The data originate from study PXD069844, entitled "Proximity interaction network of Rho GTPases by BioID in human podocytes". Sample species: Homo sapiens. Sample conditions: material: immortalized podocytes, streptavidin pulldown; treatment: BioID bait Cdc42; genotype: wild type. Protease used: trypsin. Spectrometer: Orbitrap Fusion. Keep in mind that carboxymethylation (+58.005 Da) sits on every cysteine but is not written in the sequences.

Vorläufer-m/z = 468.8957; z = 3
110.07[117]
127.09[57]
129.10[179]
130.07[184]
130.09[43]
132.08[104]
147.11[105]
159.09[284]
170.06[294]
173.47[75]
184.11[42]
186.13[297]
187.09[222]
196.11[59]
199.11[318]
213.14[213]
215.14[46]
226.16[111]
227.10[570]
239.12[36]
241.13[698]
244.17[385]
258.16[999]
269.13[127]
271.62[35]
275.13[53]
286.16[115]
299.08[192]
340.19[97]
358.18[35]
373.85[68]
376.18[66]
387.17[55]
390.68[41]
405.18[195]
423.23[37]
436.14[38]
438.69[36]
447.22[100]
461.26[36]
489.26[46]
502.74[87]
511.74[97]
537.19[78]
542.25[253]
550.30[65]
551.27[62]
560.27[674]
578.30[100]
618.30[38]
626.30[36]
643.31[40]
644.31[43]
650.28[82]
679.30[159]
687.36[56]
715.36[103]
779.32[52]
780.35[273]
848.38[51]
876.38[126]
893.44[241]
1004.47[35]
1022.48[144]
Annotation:
y1 +K	147.11
y2 +P	244.17
y3 +C	405.18
y4 +H	542.25
y4++	271.62
y5 +H	679.30
y6 +T	780.35
y6++	390.68
y7 +I	893.44
y7++	447.22
y8 +E	1022.48
y8++	511.74
y9++ +P	560.27
y9+++	373.85
b2 +WV	286.16
y1-H2O	129.10
y1-NH3	130.09
y2-H2O	226.16
y3-H2O	387.17
y8-H2O	1004.47
y8-H2O++	502.74
y9-H2O++	551.27
b7-H2O++	423.23
a2	258.16
int(PE-CO)	199.11
int(IT)	215.14
int(PE)	227.10
int(TH)	239.12
int(HH)	275.13
int(HC)	299.08
int(PEI)	340.19
int(THH)	376.18
int(HHC)	436.14
int(ITHH)	489.26
int(THHC)	537.19
int(PEITH)	578.30
int(PEITHH)	715.36
imm. H	110.07
imm. W	159.09
What it could be:
#1 WVPEITHHCPK - 99%
Modifications: only the fixed ones | Elemental formula: C64H93N17O17S | Calculated monoisotopic mass: 1403.6656 Da | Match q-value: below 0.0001 | Species: Homo sapiens | Neutral mass: 1403.665 Da | Order taken from the database: W1-V2